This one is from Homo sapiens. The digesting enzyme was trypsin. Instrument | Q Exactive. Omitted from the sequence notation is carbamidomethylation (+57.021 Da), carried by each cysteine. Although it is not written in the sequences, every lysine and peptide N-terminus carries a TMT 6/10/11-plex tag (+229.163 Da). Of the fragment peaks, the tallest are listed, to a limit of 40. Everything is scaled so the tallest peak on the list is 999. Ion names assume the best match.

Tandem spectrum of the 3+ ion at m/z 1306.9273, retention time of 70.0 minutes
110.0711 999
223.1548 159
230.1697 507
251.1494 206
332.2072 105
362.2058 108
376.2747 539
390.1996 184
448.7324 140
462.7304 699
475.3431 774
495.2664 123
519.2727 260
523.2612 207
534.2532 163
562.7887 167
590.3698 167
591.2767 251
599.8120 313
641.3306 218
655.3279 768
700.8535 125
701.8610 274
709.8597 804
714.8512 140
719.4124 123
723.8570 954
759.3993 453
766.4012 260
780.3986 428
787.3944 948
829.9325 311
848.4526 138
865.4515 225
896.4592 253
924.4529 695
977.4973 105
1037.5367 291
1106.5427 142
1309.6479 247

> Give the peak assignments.
376.2747 = y1, 475.3431 = y2, 590.3698 = y3, 719.4124 = y4, 848.4526 = y5, 977.4973 = y6, 1106.5427 = y7, 390.1996 = b1, 534.2532 = b3, 591.2767 = b4, 787.3944 = b6, 924.4529 = b7, 462.7304 = b7 2+, 1037.5367 = b8, 519.2727 = b8 2+, 562.7887 = b9 2+, 1309.6479 = b11, 655.3279 = b11 2+, 723.8570 = b12 2+, 780.3986 = b13 2+, 829.9325 = b14 2+, 865.4515 = b15 2+, 714.8512 = b12-H2O 2+, 362.2058 = a1, 759.3993 = a6, 896.4592 = a7, 223.1548 = internal HI-CO, 251.1494 = internal HI, 110.0711 = imm H, 230.1697 = cleaved tag

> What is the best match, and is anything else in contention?
#1 CGSGPVHISGQHLVAVEEDAES(ph)EDEEEEDVK [very strong, 99%]

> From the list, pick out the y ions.
y1, y2, y3, y4, y5, y6 and y7.

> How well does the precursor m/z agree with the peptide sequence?
The mass error is +1.1 ppm, as the calculated m/z is 1306.9258.

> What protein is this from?
Nucleophosmin (NPM1, P06748), residues 104 to 134.